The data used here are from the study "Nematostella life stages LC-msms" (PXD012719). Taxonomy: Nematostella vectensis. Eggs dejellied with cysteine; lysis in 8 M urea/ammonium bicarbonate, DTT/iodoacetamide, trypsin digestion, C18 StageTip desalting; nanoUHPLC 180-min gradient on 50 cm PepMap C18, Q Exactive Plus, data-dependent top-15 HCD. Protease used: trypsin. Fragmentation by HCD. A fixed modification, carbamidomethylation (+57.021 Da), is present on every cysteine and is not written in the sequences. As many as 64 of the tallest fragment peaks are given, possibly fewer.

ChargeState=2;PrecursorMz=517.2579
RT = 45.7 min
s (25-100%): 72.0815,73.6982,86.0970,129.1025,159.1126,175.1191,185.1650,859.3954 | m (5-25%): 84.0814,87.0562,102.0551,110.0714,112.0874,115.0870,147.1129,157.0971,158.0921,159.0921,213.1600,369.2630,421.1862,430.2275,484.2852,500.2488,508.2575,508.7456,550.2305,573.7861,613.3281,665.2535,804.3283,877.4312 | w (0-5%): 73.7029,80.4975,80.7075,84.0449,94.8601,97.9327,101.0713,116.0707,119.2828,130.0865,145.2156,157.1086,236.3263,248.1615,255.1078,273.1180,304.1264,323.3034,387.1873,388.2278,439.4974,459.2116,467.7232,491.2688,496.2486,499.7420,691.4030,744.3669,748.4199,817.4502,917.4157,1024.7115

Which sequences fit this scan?
VIRDEMDR - 0.99

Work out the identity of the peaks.
72.0815 = immonium V, 84.0449 = immonium E-H2O, 86.0970 = immonium L/I, 102.0551 = immonium E, 112.0874 = immonium R-NH3, 157.1086 = y1-H2O, 158.0921 = y1-NH3, 175.1191 = y1, 185.1650 = a2, 213.1600 = b2, 273.1180 = y2-NH3, 369.2630 = b3, 421.1862 = y3, 459.2116 = y7-NH3++, 467.7232 = y7++, 484.2852 = b4, 508.2575 = parent-H2O++, 508.7456 = parent-NH3++, 550.2305 = y4, 613.3281 = b5, 665.2535 = y5, 744.3669 = b6, 804.3283 = y6-NH3, 859.3954 = b7, 917.4157 = y7-NH3

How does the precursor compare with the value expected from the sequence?
The m/z should be 517.2584 in theory, so the error is -0.9 ppm.